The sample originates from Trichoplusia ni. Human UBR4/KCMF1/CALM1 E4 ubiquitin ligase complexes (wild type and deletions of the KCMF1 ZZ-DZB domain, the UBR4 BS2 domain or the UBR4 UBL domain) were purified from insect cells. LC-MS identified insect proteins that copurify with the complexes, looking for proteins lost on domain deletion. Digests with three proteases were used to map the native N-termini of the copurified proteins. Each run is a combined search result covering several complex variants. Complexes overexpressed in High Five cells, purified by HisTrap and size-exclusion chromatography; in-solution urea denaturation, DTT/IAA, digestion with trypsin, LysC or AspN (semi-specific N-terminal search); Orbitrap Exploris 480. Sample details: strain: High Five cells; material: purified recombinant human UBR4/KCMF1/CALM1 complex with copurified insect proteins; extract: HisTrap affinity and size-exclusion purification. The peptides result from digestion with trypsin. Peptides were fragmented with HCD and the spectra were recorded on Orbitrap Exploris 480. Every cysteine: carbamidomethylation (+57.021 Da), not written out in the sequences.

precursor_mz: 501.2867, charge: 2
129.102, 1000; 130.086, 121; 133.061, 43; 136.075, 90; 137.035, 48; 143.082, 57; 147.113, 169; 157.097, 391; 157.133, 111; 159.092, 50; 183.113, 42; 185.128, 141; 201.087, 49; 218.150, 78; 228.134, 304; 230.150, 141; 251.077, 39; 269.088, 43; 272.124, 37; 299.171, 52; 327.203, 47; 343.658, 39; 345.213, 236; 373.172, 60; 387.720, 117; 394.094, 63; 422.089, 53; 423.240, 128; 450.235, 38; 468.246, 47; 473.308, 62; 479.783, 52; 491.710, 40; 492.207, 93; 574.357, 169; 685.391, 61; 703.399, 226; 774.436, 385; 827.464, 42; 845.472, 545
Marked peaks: [(147.11, "y1"), (345.21, "y3"), (473.31, "y4"), (574.36, "y5"), (703.40, "y6"), (774.44, "y7"), (387.72, "y7 2+"), (845.47, "y8"), (423.24, "y8 2+"), (157.10, "b1"), (228.13, "b2"), (299.17, "b3"), (130.09, "y1-NH3"), (230.15, "y2-H2O"), (327.20, "y3-H2O"), (685.39, "y6-H2O"), (827.46, "y8-H2O"), (129.10, "a1"), (143.08, "int. AA"), (201.09, "int. AE"), (272.12, "int. AAE"), (373.17, "int. AAET")]
Hits:
* [Carbamyl]-IAAETKPTK (highly likely)
PTMs: carbamylation on the N-terminus; Calculated monoisotopic mass: 1000.5553 Da; Precursor error: +3.5 ppm; Matched intensity: 80%; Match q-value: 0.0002; Observed mass: 1000.559 Da